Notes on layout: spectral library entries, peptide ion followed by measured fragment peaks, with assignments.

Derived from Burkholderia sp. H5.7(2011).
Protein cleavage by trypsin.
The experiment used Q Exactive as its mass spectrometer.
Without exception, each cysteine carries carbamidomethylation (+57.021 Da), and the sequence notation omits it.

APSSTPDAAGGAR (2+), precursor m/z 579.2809
{714.354, 100} (y(8)), {989.466, 37} (y(11)), {141.102, 29} (a(2)),
{502.275, 24} (y(6)), {169.097, 24} (b(2)), {902.434, 21} (y(10)),
{543.763, 16} (y(12)^2), {815.401, 12} (y(9)), {426.199, 12} (b(5)-H2O),
{256.129, 12} (b(3)), {185.092, 11} (int PS), {355.161, 9} (int PDAA),
{254.113, 9}, {408.191, 8}, {499.337, 7},
{175.119, 7} (y(1)), {357.681, 7} (y(8)^2), {129.103, 7},
{617.299, 6} (y(7)), {212.103, 6}, {195.076, 6},
{399.195, 5} (y(9)-H2O^2), {416.214, 5} (a(5)), {207.959, 5},
{84.081, 5}, {325.151, 5} (b(4)-H2O), {431.236, 5} (y(5)),
{238.119, 5} (b(3)-H2O), {557.792, 4}, {157.098, 4} (int PS-CO),
{518.776, 4}, {561.275, 4}, {444.208, 4} (b(5)),
{360.198, 4} (y(4)), {147.113, 4}, {373.172, 4} (int PSST),
{842.469, 4}, {236.104, 4}, {477.223, 4},
{866.406, 4}
Conf.: confident, 99%